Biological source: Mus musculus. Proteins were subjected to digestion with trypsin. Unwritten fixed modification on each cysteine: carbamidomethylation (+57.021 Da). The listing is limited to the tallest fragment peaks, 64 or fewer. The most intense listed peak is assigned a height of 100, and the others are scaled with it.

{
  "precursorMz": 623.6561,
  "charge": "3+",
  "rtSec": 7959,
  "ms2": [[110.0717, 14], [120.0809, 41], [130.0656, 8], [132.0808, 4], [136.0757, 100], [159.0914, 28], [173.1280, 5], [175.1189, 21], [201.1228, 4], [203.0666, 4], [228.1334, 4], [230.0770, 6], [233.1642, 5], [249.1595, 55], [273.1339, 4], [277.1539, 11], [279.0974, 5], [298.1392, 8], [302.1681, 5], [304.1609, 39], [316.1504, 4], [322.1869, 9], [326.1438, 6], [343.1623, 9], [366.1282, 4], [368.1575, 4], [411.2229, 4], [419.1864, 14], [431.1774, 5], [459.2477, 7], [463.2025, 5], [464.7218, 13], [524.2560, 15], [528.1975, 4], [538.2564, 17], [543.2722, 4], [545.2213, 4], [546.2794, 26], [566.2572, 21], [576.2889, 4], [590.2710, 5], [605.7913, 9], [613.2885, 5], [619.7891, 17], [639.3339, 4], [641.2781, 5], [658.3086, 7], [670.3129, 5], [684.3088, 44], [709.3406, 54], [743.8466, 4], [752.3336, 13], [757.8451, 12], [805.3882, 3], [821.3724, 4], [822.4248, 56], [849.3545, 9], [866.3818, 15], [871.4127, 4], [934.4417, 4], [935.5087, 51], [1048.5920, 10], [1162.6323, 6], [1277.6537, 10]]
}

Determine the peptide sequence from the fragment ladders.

Taking the precursor at m/z 623.6561 with its charge of 3+, we get a neutral mass of 1867.946 Da.

Reading from the C-terminal end, the y series starts at water plus a proton (19.018):
y1 175.1189: +156.1011 = R
y2 322.1869: +147.0680 = F
y3 459.2477: +137.0608 = H
y4 546.2794: +87.0317 = S
y5 709.3406: +163.0612 = Y
y6 822.4248: +113.0842 = L/I
y7 935.5087: +113.0839 = L/I
y8 1048.5920: +113.0833 = L/I
y9 1162.6323: +114.0403 = N
y10 1277.6537: +115.0214 = D
End of the y ladder to MH+: 591.30 = unidentified residues

b series, read from the N-terminus, starting from a proton (1.007):
b2 277.1539: +276.1466 = a gap that could be L/I + Y
b? 821.3724: +544.2185 = unidentified residues
b? 934.4417: +113.0693 = L/I

Given the precursor mass, the b ion at 277.1539 and the y ion at 1277.6537 break bonds that are 315.15 apart: unidentified residues

These singly charged ions give only part of the sequence: {276.1466}{315.15}DNLLLYSHFR. L is written for L/I.

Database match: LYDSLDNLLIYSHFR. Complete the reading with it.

Gap 276.1466 -> LY (276.147)
Gap 315.15 -> DSL (315.143)
Its calculated mass is 1867.947 Da, and the precursor gives 1867.946.

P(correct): 99%
Peak identities:
m/z 110.07: H immonium
m/z 120.08: F immonium
m/z 136.08: Y immonium
m/z 173.13: SL-CO internal
m/z 175.12: y1
m/z 201.12: SL internal
m/z 203.07: DS internal
m/z 228.13: NL internal
m/z 230.08: DN internal
m/z 249.16: a2
m/z 277.15: b2
m/z 279.10: YD internal
m/z 298.14: DSL-H2O internal
m/z 316.15: DSL internal
m/z 322.19: y2
m/z 343.16: LDN internal
m/z 366.13: YDS internal
m/z 431.18: DSLD internal
m/z 459.25: y3
m/z 546.28: y4
m/z 639.33: y10++
m/z 709.34: y5
m/z 821.37: b7
m/z 822.42: y6
m/z 934.44: b8
m/z 935.51: y7
m/z 1048.59: y8
m/z 1162.63: y9
m/z 1277.65: y10